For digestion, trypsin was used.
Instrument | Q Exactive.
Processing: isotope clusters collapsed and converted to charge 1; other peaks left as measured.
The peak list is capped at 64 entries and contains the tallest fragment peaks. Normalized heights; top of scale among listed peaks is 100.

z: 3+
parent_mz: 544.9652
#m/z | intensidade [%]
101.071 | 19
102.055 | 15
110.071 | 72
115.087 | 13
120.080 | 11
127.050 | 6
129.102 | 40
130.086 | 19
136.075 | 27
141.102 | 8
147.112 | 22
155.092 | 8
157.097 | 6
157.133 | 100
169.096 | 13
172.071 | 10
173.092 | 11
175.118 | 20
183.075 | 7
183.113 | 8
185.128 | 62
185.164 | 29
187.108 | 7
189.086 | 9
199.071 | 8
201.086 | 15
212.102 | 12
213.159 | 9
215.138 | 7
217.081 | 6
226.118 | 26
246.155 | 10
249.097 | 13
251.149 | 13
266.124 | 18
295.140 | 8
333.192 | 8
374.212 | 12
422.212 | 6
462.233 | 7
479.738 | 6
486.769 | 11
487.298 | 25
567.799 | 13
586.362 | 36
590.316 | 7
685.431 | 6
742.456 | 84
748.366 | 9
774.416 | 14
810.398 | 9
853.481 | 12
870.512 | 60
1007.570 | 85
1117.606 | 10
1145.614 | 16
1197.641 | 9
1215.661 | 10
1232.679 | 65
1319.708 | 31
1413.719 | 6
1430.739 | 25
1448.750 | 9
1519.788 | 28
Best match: LAESPQHQGVVLQAR 99%
PTMs: none
Monoisotopic mass: 1631.8744 Da
Precursor mass error: -0.4 ppm
Bonds covered: 13 of 14
Precursor neutral mass: 1631.874 Da
Marked peaks: 101.071 Q immonium, 102.055 E immonium, 110.071 H immonium, 129.102 int GV-CO, 157.097 int GV, 157.133 a2, 173.092 int AE-CO, 175.118 y1, 183.075 int AE-H2O, 185.128 b2, 185.164 int VL-CO, 189.086 int ES-CO, 199.071 int ES-H2O, 201.086 int AE, 213.159 int VL, 217.081 int ES, 226.118 int PQ, 246.155 y2, 266.124 int QH, 374.212 y3, 422.212 int HQGV, 487.298 y4, 586.362 y5, 685.431 y6, 742.456 y7, 853.481 y8-NH3, 870.512 y8, 1007.570 y9, 1215.661 y11-NH3, 1232.679 y11, 1319.708 y12, 1430.739 y13-H2O, 1448.750 y13, 1519.788 y14